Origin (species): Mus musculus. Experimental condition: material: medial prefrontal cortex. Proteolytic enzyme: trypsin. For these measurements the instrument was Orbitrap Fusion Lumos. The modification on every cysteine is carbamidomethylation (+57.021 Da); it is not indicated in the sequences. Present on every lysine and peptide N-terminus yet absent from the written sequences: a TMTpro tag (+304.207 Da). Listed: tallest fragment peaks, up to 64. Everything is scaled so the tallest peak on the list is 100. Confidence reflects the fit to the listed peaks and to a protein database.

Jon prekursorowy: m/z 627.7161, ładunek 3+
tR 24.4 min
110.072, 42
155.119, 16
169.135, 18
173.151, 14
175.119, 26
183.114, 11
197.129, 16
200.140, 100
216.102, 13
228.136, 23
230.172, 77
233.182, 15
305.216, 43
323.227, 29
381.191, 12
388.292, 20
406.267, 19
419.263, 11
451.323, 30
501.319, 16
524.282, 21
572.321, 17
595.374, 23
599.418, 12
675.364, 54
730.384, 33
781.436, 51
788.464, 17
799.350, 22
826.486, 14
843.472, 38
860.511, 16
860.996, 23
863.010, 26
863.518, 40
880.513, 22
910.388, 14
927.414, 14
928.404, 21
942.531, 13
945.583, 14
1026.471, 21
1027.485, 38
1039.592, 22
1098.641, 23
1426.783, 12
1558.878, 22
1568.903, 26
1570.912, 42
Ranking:
* TKYVGEGSK - 0.90
Modified residues: only the fixed ones; Elemental formula: C66[13C]21H144N14[15N]6O24; Calculated monoisotopic mass: 1880.1189 Da; Bonds covered: 5 of 8; From protein: Protein TANC2 (Tanc2, A2A690); Protein's organism: Mus musculus; Stretches of unproven order: K2-Y3, G5-E6, G7-S8
Fragment ions: 305.216 [tag ion], 406.267 [b1], 451.323 [y1], 501.319 [b3++], 595.374 [y3], 781.436 [y5], 880.513 [y6]